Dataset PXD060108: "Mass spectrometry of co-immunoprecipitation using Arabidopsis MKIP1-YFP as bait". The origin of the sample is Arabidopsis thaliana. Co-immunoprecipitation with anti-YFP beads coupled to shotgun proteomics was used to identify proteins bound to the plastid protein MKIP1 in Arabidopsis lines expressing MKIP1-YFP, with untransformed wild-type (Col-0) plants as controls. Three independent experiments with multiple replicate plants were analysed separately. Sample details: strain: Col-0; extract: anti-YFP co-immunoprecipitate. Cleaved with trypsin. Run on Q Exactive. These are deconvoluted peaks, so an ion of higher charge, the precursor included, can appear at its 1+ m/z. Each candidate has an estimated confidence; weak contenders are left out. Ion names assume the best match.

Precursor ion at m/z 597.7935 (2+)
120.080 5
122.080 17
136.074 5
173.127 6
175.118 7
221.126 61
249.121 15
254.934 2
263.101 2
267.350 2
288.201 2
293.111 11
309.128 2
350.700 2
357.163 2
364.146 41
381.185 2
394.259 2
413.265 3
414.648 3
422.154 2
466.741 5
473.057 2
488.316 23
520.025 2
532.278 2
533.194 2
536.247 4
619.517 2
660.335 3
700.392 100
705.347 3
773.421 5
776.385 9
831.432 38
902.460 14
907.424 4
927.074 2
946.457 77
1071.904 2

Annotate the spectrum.
y1 +R = 175.12; y2 +I = 288.20; y4 +SL = 488.32; y6 +PD = 700.39; y6++ = 350.70; y7 +M = 831.43; y8 +D = 946.46; b2 +TF = 249.12; b3 +D = 364.15; a2 = 221.13; int FD = 263.10; F immonium = 120.08

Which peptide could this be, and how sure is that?
TFDMPDSLIR (0.99)

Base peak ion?
The ion observed at m/z 700.392 is y6. It represents the last 6 residues (PDSLIR), charge 1+.

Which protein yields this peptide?
BAG family molecular chaperone regulator 7 (BAG7, Q9LVA0), residues 418 to 427; the same sequence is also encoded elsewhere (other genes: 3).

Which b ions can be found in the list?
b2 and b3.